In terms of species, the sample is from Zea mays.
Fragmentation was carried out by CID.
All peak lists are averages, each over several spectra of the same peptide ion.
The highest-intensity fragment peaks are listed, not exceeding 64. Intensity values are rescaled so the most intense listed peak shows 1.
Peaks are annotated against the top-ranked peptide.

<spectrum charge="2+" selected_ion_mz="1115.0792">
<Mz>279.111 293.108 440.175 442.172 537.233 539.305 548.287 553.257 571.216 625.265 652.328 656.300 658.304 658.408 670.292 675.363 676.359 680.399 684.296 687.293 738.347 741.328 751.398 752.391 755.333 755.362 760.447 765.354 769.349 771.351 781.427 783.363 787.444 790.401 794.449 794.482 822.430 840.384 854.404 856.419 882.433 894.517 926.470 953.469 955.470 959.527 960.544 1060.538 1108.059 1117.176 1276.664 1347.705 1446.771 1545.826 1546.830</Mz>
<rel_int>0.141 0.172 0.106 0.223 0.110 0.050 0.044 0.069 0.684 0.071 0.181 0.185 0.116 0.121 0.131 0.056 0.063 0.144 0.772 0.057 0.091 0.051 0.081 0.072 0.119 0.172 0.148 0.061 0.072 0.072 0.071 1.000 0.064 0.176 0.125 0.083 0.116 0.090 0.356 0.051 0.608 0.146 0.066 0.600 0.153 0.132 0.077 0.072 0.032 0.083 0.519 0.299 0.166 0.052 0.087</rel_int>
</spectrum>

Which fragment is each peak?
658.41  y6
787.44  y7 +E
959.53  y9 +TA
1276.66  y12 +PGY
1347.71  y13 +A
1446.77  y14 +V
1545.83  y15 +V
279.11  b2 +MF
442.17  b3 +Y
571.22  b4 +E
684.30  b5 +I
783.36  b6 +V
882.43  b7 +V
953.47  b8 +A
765.35  b6-H2O
656.30  a5
755.36  a6
293.11  YE internal
440.18  FYE internal
553.26  FYEI internal
960.54  y9 iso1
1546.83  y15 iso1

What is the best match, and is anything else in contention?
- MFYEIVVAPGYTAEGLEVLK (very high, 99%)

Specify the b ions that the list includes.
b2, b3, b4, b5, b6, b7 and b8.

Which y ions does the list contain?
y6, y7, y9, y12, y13, y14 and y15.